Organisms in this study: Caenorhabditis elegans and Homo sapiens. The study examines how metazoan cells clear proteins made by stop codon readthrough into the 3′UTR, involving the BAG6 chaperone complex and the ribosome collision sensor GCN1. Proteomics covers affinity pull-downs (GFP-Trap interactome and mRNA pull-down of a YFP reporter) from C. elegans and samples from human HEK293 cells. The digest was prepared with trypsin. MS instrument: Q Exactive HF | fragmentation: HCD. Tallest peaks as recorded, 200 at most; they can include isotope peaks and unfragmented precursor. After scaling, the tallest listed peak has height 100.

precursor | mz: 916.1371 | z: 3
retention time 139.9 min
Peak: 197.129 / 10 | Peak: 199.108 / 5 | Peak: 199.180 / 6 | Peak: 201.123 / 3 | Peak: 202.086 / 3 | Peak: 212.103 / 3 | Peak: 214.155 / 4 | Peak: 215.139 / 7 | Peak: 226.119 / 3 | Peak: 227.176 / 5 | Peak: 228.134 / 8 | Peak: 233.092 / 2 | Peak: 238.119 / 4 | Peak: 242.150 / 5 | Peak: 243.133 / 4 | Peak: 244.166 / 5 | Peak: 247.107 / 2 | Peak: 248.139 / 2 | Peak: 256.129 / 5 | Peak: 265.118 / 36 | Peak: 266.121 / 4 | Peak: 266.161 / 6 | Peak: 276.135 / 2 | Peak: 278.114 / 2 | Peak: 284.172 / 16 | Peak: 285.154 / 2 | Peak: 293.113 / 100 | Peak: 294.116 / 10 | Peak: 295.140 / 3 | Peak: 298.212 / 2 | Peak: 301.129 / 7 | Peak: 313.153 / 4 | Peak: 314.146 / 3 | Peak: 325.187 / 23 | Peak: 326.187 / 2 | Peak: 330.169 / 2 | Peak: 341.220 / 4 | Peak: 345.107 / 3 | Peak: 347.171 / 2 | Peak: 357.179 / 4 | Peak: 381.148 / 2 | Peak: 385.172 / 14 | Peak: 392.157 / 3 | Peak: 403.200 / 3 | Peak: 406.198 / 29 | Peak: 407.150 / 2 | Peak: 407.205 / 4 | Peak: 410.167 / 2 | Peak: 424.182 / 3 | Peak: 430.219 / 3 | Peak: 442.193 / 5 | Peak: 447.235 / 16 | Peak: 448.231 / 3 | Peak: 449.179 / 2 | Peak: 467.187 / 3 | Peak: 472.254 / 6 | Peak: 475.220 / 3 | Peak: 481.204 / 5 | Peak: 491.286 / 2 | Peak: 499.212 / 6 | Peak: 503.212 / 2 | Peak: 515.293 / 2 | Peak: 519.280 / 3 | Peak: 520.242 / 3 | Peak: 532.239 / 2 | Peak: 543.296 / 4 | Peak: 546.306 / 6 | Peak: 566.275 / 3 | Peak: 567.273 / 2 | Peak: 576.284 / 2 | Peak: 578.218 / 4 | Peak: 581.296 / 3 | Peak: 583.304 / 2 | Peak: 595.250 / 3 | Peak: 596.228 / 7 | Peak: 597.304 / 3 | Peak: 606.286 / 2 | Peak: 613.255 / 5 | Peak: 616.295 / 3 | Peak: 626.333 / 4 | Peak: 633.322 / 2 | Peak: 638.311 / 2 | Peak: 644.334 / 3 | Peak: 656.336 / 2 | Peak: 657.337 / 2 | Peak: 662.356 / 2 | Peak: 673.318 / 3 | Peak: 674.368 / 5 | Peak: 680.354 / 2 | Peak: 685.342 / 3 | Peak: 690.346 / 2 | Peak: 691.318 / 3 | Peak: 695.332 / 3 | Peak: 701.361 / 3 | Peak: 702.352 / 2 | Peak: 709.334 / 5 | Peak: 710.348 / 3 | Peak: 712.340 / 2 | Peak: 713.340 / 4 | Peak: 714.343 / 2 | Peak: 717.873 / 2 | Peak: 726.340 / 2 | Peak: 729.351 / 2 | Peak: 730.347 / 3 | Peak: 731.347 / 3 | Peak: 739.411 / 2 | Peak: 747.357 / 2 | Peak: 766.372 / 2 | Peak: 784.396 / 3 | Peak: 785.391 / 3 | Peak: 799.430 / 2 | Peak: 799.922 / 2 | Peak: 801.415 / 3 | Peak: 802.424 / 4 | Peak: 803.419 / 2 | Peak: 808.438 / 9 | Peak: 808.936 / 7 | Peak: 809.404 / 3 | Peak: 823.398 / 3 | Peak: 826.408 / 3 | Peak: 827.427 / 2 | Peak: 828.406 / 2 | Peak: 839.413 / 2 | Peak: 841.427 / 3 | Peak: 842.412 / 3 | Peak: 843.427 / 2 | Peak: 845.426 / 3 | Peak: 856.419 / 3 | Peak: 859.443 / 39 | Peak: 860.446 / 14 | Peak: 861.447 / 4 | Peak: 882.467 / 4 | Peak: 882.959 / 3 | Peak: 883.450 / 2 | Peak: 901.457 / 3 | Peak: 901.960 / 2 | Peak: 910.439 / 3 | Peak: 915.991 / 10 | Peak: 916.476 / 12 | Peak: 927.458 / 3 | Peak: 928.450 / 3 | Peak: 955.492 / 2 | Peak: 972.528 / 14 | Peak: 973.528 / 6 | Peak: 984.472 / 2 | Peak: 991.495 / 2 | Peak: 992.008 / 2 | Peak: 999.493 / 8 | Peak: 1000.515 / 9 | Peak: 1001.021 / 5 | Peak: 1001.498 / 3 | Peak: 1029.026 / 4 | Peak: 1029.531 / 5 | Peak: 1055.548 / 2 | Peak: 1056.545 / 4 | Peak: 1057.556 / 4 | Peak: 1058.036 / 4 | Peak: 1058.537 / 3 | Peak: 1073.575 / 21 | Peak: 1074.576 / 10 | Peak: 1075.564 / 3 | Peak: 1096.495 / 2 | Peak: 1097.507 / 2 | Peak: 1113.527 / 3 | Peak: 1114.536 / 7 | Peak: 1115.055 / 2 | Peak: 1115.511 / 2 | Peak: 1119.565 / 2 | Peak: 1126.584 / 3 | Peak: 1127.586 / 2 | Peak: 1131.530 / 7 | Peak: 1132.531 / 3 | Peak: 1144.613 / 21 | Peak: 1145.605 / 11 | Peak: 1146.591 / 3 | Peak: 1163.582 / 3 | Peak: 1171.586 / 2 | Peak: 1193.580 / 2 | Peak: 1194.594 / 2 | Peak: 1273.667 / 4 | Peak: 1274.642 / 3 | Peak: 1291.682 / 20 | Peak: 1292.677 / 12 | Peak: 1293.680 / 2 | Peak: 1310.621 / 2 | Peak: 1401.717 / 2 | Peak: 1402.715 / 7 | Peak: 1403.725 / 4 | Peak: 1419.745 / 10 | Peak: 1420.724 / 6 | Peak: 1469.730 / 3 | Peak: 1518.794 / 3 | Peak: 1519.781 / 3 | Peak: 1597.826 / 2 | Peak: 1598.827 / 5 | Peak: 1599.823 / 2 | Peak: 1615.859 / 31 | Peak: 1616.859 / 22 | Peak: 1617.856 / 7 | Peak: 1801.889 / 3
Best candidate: YEILNGGPTGEPVQFATIGQQVYHK
Chance of being right: 99%
Modified residues: none | Calculated monoisotopic mass: 2745.3762 Da | Source protein: Cuticlin-3 (cut-3, Q19707) | Protein positions: 156-180 | Protein's organism: Caenorhabditis elegans | Precursor neutral mass: 2745.389 Da | Order taken from the database: Y1-E2, P8-T9, G10-E11, H24-K25
Assigned peaks: 284.17 [y2], 447.24 [y3], 546.31 [y4], 674.37 [y5], 802.42 [y6], 859.44 [y7], 972.53 [y8], 1073.58 [y9], 1144.61 [y10], 1291.68 [y11], 1419.75 [y12], 1518.79 [y13], 1615.86 [y14], 808.44 [y14 2+], 901.46 [y16 2+], 1000.52 [y18 2+], 1029.03 [y19 2+], 293.11 [b2], 406.20 [b3], 519.28 [b4], 633.32 [b5], 690.35 [b6], 1131.53 [b11], 266.16 [y2-H2O], 657.34 [y5-NH3], 842.41 [y7-NH3], 955.49 [y8-NH3], 1056.55 [y9-NH3], 1273.67 [y11-H2O], 1274.64 [y11-NH3], 1401.72 [y12-H2O], 1402.72 [y12-NH3], 701.36 [y12-H2O 2+], 1598.83 [y14-NH3], 799.43 [y14-H2O 2+], 799.92 [y14-NH3 2+], 616.30 [b5-NH3], 673.32 [b6-NH3], 729.35 [b7-H2O], 730.35 [b7-NH3], 826.41 [b8-H2O], 927.46 [b9-H2O], 928.45 [b9-NH3], 984.47 [b10-H2O], 1113.53 [b11-H2O], 1310.62 [b13-NH3], 265.12 [a2], 491.29 [a4], 662.36 [a6], 197.13 [internal PV], 199.11 [internal PT], 199.18 [internal IL-CO], 212.10 [internal GGP], 215.14 [internal TI], 227.18 [internal IL], 228.13 [internal LN], 238.12 [internal GPT-H2O], 243.13 [internal EI], 248.14 [internal QF-CO], 256.13 [internal GPT], 276.14 [internal QF], 285.15 [internal LNG], 301.13 [internal YH], 313.15 [internal GGPT], 314.15 [internal GQQ], 325.19 [internal PVQ], 341.22 [internal ILN], 347.17 [internal QFA], 385.17 [internal PTGE], 472.25 [internal PVQF], 543.30 [internal PVQFA], 581.30 [internal PTGEPV], 266.12 [a2 13C], 294.12 [b2 13C], 326.19 [internal PVQ 13C], 407.21 [b3 13C], 808.94 [y14 2+ 13C], 860.45 [y7 13C], 861.45 [y7 13C2], 901.96 [y16 2+ 13C], 973.53 [y8 13C], 1001.02 [y18 2+ 13C], 1029.53 [y19 2+ 13C], 1057.56 [y9-NH3 13C], 1074.58 [y9 13C], 1132.53 [b11 13C], 1292.68 [y11 13C], 1293.68 [y11 13C2], 1403.73 [y12-NH3 13C], 1599.82 [y14-NH3 13C], 1616.86 [y14 13C], 1617.86 [y14 13C2]